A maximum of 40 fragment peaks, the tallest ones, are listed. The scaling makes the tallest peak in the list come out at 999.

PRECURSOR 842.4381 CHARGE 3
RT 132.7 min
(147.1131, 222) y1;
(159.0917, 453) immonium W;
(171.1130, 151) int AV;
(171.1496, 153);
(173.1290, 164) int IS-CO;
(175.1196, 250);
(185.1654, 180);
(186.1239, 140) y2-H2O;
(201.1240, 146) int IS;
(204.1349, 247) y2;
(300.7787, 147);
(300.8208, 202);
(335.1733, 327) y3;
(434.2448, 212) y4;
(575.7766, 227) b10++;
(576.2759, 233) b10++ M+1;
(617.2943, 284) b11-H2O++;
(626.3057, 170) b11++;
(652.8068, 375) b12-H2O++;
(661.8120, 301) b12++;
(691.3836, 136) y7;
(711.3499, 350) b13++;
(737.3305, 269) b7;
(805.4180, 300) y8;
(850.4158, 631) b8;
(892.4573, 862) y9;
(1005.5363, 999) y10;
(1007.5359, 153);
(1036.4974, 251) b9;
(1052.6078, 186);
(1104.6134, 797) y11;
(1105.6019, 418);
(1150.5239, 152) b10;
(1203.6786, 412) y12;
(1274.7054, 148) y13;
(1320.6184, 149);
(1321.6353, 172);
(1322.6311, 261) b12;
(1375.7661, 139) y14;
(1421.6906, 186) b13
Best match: DRDHGGVLWNTAVVISNSGLVMGK 0.99
Mods: none | Formula: C109H177N33O34S | Theoretical neutral mass: 2524.2856 Da | Error: +2.7 ppm | Explained intensity: 83% | Bonds covered: 15 of 23 | Protein: Beta-ureidopropionase (Upb1, Q03248) | Precursor neutral mass: 2524.292 Da | Stretches of unproven order: D1-V7, S18-L20

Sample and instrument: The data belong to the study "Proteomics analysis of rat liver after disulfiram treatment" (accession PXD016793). Sample source (organism): Rattus norvegicus. Recorded for this sample: strain: Sprague-Dawley; material: liver; treatment: none (standard diet alone); dose: 0 mg/kg body weight; medium: standard diet; time: 12 weeks. Cleavage enzyme: trypsin. Instrument: Q Exactive (fragmentation by HCD).